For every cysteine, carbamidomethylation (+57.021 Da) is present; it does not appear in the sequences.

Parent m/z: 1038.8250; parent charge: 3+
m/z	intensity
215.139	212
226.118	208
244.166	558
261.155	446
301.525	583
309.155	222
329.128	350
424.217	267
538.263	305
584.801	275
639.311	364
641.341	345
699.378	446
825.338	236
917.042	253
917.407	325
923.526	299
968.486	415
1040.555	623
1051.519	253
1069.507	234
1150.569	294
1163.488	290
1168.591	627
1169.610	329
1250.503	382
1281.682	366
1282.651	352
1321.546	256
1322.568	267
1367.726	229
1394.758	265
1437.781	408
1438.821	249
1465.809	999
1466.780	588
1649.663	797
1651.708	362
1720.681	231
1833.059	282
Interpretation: EAASLARPGDTVLLAPACASMDMFTNYNK - 90%
PTMs: only the fixed ones; Monoisotopic mass: 3113.4620 Da; Error: -2.8 ppm; Measured neutral mass: 3113.453 Da; Order not shown by the fragments: E1-R7, P8-D10, P16-C18, M21-D22, M23-F24, N28-K29
Explained peaks: y2 (261.155) | internal-PAC (329.128) | y3 (424.217) | y4 (538.263) | b12^2 (584.801) | y5 (639.311) | b13^2 (641.341) | b7 (699.378) | y14^2 (825.338) | y7 (917.407) | b10 (968.486) | b11-H2O (1051.519) | b11 (1069.507) | b12-H2O (1150.569) | y9 (1163.488) | b12 (1168.591) | y10 (1250.503) | b13 (1281.682) | y11 (1321.546) | b14 (1394.758) | b15 (1465.809) | y14 (1649.663) | y15 (1720.681)

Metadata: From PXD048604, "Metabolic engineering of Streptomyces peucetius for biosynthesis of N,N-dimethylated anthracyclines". Species of origin: Streptomyces peucetius subsp. caesius. Digestion protease: trypsin. The instrument in this experiment was Q Exactive HF; ions were fragmented by HCD.